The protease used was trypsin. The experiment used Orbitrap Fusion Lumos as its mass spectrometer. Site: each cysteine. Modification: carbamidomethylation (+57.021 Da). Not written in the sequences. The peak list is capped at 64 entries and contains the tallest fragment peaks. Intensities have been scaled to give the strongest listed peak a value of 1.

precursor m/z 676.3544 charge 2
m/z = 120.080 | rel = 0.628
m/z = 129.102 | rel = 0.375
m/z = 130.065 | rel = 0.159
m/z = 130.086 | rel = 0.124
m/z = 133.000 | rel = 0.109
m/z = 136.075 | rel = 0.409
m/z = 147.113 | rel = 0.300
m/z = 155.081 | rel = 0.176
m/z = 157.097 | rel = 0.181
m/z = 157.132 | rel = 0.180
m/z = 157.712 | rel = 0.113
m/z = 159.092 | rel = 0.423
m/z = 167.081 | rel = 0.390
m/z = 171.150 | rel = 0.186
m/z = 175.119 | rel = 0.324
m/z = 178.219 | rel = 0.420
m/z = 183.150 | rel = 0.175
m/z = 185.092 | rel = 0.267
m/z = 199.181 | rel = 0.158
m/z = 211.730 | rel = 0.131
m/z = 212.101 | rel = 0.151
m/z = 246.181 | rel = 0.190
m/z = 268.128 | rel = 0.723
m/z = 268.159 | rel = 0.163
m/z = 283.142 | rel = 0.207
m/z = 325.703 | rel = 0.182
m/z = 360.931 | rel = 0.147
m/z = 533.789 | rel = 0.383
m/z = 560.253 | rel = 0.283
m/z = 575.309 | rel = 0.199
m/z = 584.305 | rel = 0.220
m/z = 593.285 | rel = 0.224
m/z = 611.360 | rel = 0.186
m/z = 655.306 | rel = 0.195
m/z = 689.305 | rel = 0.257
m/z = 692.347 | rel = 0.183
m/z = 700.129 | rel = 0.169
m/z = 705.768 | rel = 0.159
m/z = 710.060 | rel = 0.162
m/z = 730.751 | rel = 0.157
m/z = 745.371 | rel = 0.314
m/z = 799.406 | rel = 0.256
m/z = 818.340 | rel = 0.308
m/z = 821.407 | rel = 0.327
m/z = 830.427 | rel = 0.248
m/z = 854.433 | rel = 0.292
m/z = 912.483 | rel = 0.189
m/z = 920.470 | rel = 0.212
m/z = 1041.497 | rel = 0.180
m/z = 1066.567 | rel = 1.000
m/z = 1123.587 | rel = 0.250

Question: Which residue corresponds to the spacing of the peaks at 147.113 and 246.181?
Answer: Observed 99.068, residue mass 99.068, matched to valine (V).

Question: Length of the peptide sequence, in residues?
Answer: Peptide length = 13 residues.

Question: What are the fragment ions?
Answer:
- 1066.567: y10
- 268.128: b3-18
- 167.081: b2-18
- 533.789: y10^2
- 129.102: y1-18
- 147.113: y1
- 185.092: b2
- 799.406: y7
- 593.285: int(PGLGMH)
- 584.305: y11^2
- 575.309: y11-18^2
- 246.181: y2
- 912.483: y8
- 157.097: a2
- 130.086: y1-17

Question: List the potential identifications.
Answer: PSTPGLGMHVEVK
Confidence: 99%
Close rivals: none

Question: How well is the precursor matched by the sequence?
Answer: The theoretical value, m/z 676.3556, yields a relative error of -1.7 ppm.